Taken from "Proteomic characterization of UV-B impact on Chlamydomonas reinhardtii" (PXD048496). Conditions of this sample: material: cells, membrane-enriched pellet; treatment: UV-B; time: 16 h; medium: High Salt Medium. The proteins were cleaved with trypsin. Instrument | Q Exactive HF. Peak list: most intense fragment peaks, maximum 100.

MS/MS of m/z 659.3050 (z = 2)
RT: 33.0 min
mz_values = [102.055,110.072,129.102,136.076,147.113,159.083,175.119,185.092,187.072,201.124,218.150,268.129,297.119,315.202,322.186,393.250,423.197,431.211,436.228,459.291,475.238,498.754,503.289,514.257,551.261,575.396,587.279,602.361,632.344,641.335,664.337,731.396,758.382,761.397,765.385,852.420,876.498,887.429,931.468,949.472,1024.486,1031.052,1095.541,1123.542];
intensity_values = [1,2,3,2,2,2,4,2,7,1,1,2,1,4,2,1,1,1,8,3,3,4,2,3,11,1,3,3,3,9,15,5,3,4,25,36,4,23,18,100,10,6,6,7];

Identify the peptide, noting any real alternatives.
(pyro)-QAGEPSTLDNFR [firm]

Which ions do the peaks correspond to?
102.055: immonium E; 175.119: y1; 185.092: internal PS; 187.072: internal GE; 322.186: y2; 436.228: y3; 475.238: y8++; 551.261: y4; 664.337: y5; 765.385: y6; 852.420: y7; 931.468: y8-H2O; 949.472: y8

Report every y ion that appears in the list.
y1, y2, y3, y4, y5, y6, y7 and y8.

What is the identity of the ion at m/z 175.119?
Ion: y1. m/z: 175.119. Corresponds to the last residue (R), charge 1+.